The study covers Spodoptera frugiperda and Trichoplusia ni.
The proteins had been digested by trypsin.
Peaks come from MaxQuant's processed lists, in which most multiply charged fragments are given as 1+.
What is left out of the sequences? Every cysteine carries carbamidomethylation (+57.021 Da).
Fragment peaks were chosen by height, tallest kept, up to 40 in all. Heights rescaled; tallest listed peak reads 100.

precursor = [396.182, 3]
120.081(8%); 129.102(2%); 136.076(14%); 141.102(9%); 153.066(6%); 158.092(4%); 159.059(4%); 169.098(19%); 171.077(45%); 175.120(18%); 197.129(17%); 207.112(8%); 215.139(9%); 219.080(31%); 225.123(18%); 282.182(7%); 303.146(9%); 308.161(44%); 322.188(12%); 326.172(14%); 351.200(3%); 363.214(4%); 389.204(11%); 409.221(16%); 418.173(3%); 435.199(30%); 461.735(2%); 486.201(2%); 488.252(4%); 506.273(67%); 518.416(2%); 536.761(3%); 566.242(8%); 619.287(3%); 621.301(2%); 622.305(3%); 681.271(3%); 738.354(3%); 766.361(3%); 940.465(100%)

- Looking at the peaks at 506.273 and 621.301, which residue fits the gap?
  The two peaks differ by 115.028; this matches aspartate (D), residue mass 115.027.

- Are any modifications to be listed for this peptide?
  None.

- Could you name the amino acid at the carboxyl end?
  Arginine, symbol R.

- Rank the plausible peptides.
  DMYRDPSFR (0.99)

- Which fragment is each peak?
  120.081,imm F
136.076,imm Y
158.092,y1-NH3+
175.120,y1+
219.080,a2+
322.188,y2+
389.204,y6++
409.221,y3+
435.199,int(YRD)
461.735,y7-H2O++
506.273,y4+
566.242,b4+
621.301,y5+
681.271,b5+
940.465,y7+

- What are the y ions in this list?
  y1, y2, y3, y4, y5, y6 and y7.

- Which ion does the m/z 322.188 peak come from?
  The signal at m/z 322.188 corresponds to y2+, namely the last 2 residues (FR), charge 1+.

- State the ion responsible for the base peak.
  m/z 940.465 is y7+: the last 7 residues (YRDPSFR), charge 1+.